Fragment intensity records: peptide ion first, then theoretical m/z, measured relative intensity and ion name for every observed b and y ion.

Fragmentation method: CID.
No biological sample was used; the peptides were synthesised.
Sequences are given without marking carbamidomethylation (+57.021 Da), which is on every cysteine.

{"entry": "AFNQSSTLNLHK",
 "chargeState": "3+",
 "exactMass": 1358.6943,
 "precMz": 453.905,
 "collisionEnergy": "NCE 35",
 "mzs": [147.1128,199.1315,219.1128,256.1530,284.1717,312.6950,333.1557,363.2189,397.2558,406.7349,461.2143,511.2987,514.2802,548.2463,571.3016,607.3016,624.3828,635.2784,644.8359,725.4304,736.3260,812.4625,849.4101,899.4945,963.4531,1027.5531,1076.5371],
 "intensities": [0.4,0.1,8.0,0.1,0.4,0.4,0.7,0.6,0.6,1.2,0.2,1.2,4.8,0.6,100.0,0.4,0.8,0.2,8.1,0.5,0.3,0.5,0.1,1.2,0.1,0.1,0.1],
 "ion": ["y_1","y_3(2+)","b_2","y_4(2+)","y_2","y_5(2+)","b_3","y_6(2+)","y_3","y_7(2+)","b_4","y_4","y_9(2+)","b_5","y_10(2+)","b_11(2+)","y_5","b_6","y_11(2+)","y_6","b_7","y_7","b_8","y_8","b_9","y_9","b_10"]}

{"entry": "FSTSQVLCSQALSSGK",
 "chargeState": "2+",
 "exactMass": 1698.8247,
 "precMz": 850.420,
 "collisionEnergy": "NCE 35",
 "mzs": [291.1663,336.1554,378.1983,389.2087,423.1874,469.2240,491.2824,525.7661,551.2460,562.3195,575.3002,639.3295,650.3144,682.8456,690.3781,733.3694,763.3985,777.4101,923.4291,937.4407,1010.4612,1050.5248,1138.5198,1149.5933,1209.5569,1277.6519,1322.6409,1364.6838,1409.6730,1465.7316,1496.7050,1552.7635,1553.7264],
 "intensities": [10.3,2.0,24.2,5.0,5.6,3.9,17.7,5.1,9.3,22.7,6.4,16.9,27.3,14.6,26.8,23.9,29.5,100.0,22.5,66.5,17.8,90.2,8.7,40.9,10.0,14.8,26.5,3.2,11.6,2.6,4.8,11.3,7.6],
 "ion": ["y_3","b_3","y_4","y_8(2+)","b_4","y_9(2+)","y_5","y_10(2+)","b_5","y_6","y_11(2+)","y_12(2+)","b_6","y_13(2+)","y_7","y_14(2+)","b_7","y_8","b_8","y_9","b_9","y_10","b_10","y_11","b_11","y_12","b_12","y_13","b_13","y_14","b_14","y_15","b_15"]}

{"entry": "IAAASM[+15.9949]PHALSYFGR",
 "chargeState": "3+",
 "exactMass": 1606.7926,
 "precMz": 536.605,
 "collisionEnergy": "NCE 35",
 "mzs": [175.1190,185.1284,232.1404,256.1656,271.6397,315.1557,327.2027,379.2088,398.1945,407.2163,414.2347,433.7131,475.7458,490.2551,524.2722,542.2722,561.2701,597.7899,629.3042,641.3058,688.8370,717.3477,742.3882,795.3818,813.4254,866.4189,950.4843,979.5030,1047.5370,1066.5350],
 "intensities": [0.3,45.2,0.4,13.2,0.1,0.1,6.6,1.2,0.8,0.3,1.2,2.8,25.7,3.3,30.2,0.9,5.3,10.7,4.8,100.0,0.2,0.3,1.7,1.3,1.5,0.6,0.3,0.1,3.8,0.1],
 "ion": ["y_1","b_2","y_2","b_3","y_4(2+)","y_5(2+)","b_4","y_3","b_8(2+)","y_7(2+)","b_5","b_9(2+)","y_8(2+)","b_10(2+)","y_9(2+)","y_4","b_6","y_10(2+)","y_5","y_11(2+)","b_13(2+)","b_14(2+)","y_6","b_8","y_7","b_9","y_8","b_10","y_9","b_11"]}

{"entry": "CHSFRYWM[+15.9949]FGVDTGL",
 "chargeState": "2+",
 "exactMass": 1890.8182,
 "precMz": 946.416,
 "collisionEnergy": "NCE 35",
 "mzs": [290.1711,298.0968,385.1289,405.1980,504.2664,519.2242,532.1973,561.2878,592.7419,688.2984,694.7868,708.3563,744.3210,754.3556,797.8716,801.8345,851.3617,855.3917,866.4011,880.8690,1037.4410,1041.4709,1184.4764,1204.5343,1331.5448,1360.6354,1388.5663,1487.6348,1594.7358,1602.6616,1703.7094],
 "intensities": [2.6,24.2,9.3,5.0,5.7,2.6,2.3,10.9,18.7,18.8,42.0,24.2,63.6,7.9,36.5,100.0,34.9,37.7,18.8,46.5,33.7,10.7,47.3,8.4,27.8,8.1,11.7,17.0,15.4,5.9,0.9],
 "ion": ["y_3","b_2","b_3","y_4","y_5","b_7(2+)","b_4","y_6","b_8(2+)","b_5","b_10(2+)","y_7","b_11(2+)","y_12(2+)","y_13(2+)","b_12(2+)","b_6","y_8","y_14(2+)","b_14(2+)","b_7","y_9","b_8","y_10","b_9","y_11","b_10","b_11","y_13","b_12","b_13"]}

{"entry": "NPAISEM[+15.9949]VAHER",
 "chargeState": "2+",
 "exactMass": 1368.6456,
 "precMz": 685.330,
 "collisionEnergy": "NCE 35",
 "mzs": [212.1030,283.1401,304.1616,396.2242,441.2205,444.2056,483.2562,487.7216,512.2576,533.7529,544.2637,579.7822,598.2742,611.3260,612.2988,628.3086,758.3614,759.3342,858.4026,887.4040,929.4397,974.4360,1066.4987,1087.5200,1158.5571,1195.5413,1255.6100],
 "intensities": [9.8,27.5,10.6,15.3,31.1,0.5,4.4,3.4,25.1,0.1,8.0,23.8,0.5,11.5,4.1,39.5,12.9,6.5,9.0,19.2,12.7,100.0,14.3,38.8,7.2,9.9,0.1],
 "ion": ["b_2","b_3","y_2","b_4","y_3","y_7(2+)","b_5","y_8(2+)","y_4","b_10(2+)","y_9(2+)","y_10(2+)","b_11(2+)","y_5","b_6","y_11(2+)","y_6","b_7","b_8","y_7","b_9","y_8","b_10","y_9","y_10","b_11","y_11"]}

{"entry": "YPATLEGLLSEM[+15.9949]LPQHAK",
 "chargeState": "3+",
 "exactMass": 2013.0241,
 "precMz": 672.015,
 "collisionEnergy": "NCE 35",
 "mzs": [218.1499,242.1373,261.1234,290.6637,332.1605,347.2057,355.2088,420.7234,433.2082,483.2674,485.2448,528.7607,546.2922,580.3202,585.3028,641.8448,675.3348,693.4042,732.3563,734.8768,791.4189,840.4396,841.9427,845.4404,877.4613,898.9480,925.9877,934.4666,958.5244,969.4822,1045.5564,1056.5143,1169.5983,1174.5990,1321.6344,1339.7039,1434.7185,1659.8298],
 "intensities": [3.2,0.5,9.5,5.8,4.3,2.0,6.0,7.9,3.4,2.2,2.6,16.8,4.2,57.1,9.0,4.0,0.8,9.8,2.7,22.8,29.2,11.1,27.9,18.0,100.0,11.4,14.3,12.4,11.6,4.6,1.8,9.5,1.9,3.9,3.6,0.3,2.7,0.1],
 "ion": ["y_2","y_4(2+)","b_2","y_5(2+)","b_3","y_6(2+)","y_3","y_7(2+)","b_4","y_4","y_8(2+)","y_9(2+)","b_5","y_5","y_10(2+)","y_11(2+)","b_6","y_6","b_7","y_13(2+)","y_14(2+)","y_7","y_15(2+)","b_8","y_16(2+)","b_16(2+)","y_17(2+)","b_17(2+)","b_9","y_8","b_10","y_9","y_10","b_11","b_12","y_12","b_13","b_15"]}

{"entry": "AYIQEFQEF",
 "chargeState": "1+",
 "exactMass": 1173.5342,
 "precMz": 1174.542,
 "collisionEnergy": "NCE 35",
 "mzs": [348.1918,423.1874,476.2504,570.2559,605.2930,699.2985,752.3614,827.3570,880.4199,940.4411,1009.4625,1103.5044],
 "intensities": [1.0,2.6,4.5,8.2,19.5,10.3,47.8,12.8,44.7,11.6,100.0,0.5],
 "ion": ["b_3","y_3","b_4","y_4","b_5","y_5","b_6","y_6","b_7","y_7","b_8","y_8"]}

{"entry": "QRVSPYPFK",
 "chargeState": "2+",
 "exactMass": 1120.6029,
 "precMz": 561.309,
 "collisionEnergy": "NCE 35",
 "mzs": [236.1373,284.6637,285.1670,294.1812,326.1787,366.1954,369.6947,384.2354,391.2340,414.7218,419.2289,471.2674,488.2560,497.2794,554.2973,568.3202,651.3501,731.3835,738.3821,828.4363,837.4505,975.5047,993.5516],
 "intensities": [0.1,1.4,2.8,5.5,0.3,3.4,0.1,2.0,55.8,11.1,0.5,7.5,2.2,0.7,2.9,1.4,6.2,100.0,2.6,1.3,6.0,26.4,9.3],
 "ion": ["b_4(2+)","b_5(2+)","b_2","y_2","y_5(2+)","b_6(2+)","y_6(2+)","b_3","y_3","b_7(2+)","y_7(2+)","b_4","b_8(2+)","y_8(2+)","y_4","b_5","y_5","b_6","y_6","b_7","y_7","b_8","y_8"]}

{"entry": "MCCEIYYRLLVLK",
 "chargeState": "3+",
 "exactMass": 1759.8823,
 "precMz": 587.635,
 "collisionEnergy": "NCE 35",
 "mzs": [180.1363,260.1969,292.0784,293.2203,359.2653,371.2709,452.1091,452.8026,472.3493,534.3342,581.1517,590.8763,645.2774,655.3976,694.2357,701.8195,735.4129,741.5345,751.3536,807.8957,815.4282,857.2991,904.5978,1020.3624,1067.6611,1176.4635,1180.7452,1289.5476,1309.7878,1402.6316,1469.8185,1501.7001],
 "intensities": [0.1,2.0,6.9,1.5,1.0,0.9,4.2,4.2,1.0,8.2,1.8,0.8,2.3,12.4,1.0,1.8,100.0,0.9,2.3,3.0,65.5,0.5,0.9,0.1,0.7,0.1,0.2,0.1,0.1,0.1,0.1,0.2],
 "ion": ["y_3(2+)","y_2","b_2","y_5(2+)","y_3","y_6(2+)","b_3","y_7(2+)","y_4","y_8(2+)","b_4","y_9(2+)","b_9(2+)","y_10(2+)","b_5","b_10(2+)","y_11(2+)","y_6","b_11(2+)","b_12(2+)","y_12(2+)","b_6","y_7","b_7","y_8","b_8","y_9","b_9","y_10","b_10","y_11","b_11"]}

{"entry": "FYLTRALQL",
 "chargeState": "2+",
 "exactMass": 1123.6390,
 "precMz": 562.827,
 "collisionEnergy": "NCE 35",
 "mzs": [260.1605,311.1390,341.1896,351.2189,373.2445,376.7081,407.7609,424.2231,433.2502,444.2816,489.2926,497.2794,525.2708,600.3828,681.3719,701.4304,752.4090,814.5145,865.4930,977.5778,993.5516],
 "intensities": [17.6,33.0,0.6,0.3,3.6,1.4,6.1,13.4,5.3,4.5,11.6,100.0,5.2,10.4,9.2,30.1,8.9,64.0,55.0,2.0,8.5],
 "ion": ["y_2","b_2","b_5(2+)","y_6(2+)","y_3","b_6(2+)","y_7(2+)","b_3","b_7(2+)","y_4","y_8(2+)","b_8(2+)","b_4","y_5","b_5","y_6","b_6","y_7","b_7","y_8","b_8"]}